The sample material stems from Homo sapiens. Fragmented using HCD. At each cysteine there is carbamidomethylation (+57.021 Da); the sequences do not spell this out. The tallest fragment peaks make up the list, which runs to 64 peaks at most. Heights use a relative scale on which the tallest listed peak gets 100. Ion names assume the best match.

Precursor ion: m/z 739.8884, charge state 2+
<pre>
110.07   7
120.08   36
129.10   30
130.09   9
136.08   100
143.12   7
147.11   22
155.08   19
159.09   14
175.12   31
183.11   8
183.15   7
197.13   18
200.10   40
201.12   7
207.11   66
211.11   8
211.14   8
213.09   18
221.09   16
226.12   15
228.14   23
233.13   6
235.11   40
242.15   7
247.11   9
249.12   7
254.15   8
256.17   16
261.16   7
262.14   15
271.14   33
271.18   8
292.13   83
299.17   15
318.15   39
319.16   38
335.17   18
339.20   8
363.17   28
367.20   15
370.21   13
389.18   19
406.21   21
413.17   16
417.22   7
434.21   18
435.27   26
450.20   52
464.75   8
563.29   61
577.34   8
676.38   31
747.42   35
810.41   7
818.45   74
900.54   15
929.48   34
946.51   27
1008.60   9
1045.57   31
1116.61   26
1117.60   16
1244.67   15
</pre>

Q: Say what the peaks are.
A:
147.11  y1 +K
262.14  y2 +D
319.16  y3 +G
450.20  y4 +M
563.29  y5 +L
676.38  y6 +I
747.42  y7 +A
818.45  y8 +A
946.51  y9 +Q
1045.57  y10 +V
1116.61  y11 +A
1244.67  y13 +GA
235.11  b2 +AY
292.13  b3 +G
363.17  b4 +A
434.21  b5 +A
129.10  y1-18
130.09  y1-17
929.48  y9-17
464.75  y9-18^2+
207.11  a2
335.17  a4
406.21  a5
200.10  internal QA
221.09  internal YG
228.14  internal VQ
242.15  internal AAV
256.17  internal AAI
271.14  internal QAA
299.17  internal AVQ
370.21  internal AAVQ
136.08  Imm-Y

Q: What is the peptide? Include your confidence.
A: AYGAAVQAAILMGDK 99%

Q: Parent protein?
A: Heat shock 70 kDa protein 1-like (HSPA1L, P34931), residues 372 to 386 (not unique: other genes encoding it, 2).

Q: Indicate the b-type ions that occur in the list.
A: b2, b3, b4 and b5.

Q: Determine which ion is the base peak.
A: Ion Imm-Y is the peak at m/z 136.08: the immonium ion of tyrosine.

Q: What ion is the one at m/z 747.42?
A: The ion y7 accounts for m/z 747.42: the last 7 residues (AILMGDK), charge 1+.